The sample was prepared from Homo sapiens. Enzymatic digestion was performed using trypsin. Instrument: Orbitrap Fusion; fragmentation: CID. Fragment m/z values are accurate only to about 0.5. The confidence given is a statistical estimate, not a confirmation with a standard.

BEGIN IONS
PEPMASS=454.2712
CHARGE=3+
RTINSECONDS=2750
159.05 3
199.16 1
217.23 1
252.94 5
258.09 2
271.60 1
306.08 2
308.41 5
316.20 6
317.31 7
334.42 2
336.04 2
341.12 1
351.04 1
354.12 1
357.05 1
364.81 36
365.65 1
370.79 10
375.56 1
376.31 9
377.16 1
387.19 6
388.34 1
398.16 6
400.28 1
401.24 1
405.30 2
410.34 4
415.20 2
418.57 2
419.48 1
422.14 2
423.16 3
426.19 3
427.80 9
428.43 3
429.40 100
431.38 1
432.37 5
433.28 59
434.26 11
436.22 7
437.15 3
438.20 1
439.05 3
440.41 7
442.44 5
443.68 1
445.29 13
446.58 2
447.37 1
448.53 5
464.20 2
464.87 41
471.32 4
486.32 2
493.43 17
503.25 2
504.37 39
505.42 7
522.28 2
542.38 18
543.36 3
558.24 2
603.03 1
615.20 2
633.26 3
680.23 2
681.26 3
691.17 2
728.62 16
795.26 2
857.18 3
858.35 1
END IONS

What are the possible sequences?
(+229.16)-AAVAWEAGK(+229.16)
Reliability: fairly high
Runners-up: n/a

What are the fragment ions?
b6^2 (429.40); y2 (433.28); b7^2 (464.87); y3 (504.37); b5^2 (364.81); b4 (542.38); b8^2 (493.43); b5 (728.62); y2 iso1 (434.26); y1 (376.31); y3 iso1 (505.42); y4^2 (317.31); b3 (471.32); y5^2 (410.34); Imm-W (159.05); b4 iso1 (543.36); y1 iso1 (377.16)

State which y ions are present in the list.
y1, y2, y3, y4 and y5.